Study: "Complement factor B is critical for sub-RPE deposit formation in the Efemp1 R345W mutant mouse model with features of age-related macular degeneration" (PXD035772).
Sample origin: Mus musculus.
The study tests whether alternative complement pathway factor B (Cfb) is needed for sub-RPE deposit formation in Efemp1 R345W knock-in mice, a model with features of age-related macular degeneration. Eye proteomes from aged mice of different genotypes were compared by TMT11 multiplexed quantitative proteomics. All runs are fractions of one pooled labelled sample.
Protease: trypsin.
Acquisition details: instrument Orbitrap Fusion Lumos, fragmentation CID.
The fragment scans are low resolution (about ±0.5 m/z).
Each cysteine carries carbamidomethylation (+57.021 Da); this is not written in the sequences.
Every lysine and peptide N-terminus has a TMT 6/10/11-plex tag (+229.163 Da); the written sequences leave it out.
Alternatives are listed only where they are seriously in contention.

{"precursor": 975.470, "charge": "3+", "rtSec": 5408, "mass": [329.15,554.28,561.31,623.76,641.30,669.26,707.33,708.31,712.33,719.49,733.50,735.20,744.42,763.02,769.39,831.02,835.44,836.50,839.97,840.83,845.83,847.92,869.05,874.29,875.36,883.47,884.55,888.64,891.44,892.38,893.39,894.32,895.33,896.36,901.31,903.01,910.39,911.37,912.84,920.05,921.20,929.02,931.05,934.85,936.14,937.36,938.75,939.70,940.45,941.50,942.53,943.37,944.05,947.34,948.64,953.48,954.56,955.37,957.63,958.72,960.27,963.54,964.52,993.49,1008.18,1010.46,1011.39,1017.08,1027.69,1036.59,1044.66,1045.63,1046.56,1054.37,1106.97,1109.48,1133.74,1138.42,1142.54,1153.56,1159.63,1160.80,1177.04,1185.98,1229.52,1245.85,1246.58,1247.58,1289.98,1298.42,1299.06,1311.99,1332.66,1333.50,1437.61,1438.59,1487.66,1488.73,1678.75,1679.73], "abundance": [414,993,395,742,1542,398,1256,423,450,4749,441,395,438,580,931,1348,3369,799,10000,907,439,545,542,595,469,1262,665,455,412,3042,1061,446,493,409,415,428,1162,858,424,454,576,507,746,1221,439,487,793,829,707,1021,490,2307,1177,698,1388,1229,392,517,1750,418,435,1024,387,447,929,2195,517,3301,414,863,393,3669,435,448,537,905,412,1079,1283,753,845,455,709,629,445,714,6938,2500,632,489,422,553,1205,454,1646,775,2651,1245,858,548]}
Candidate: no confident match
Observed mass: 2923.388 Da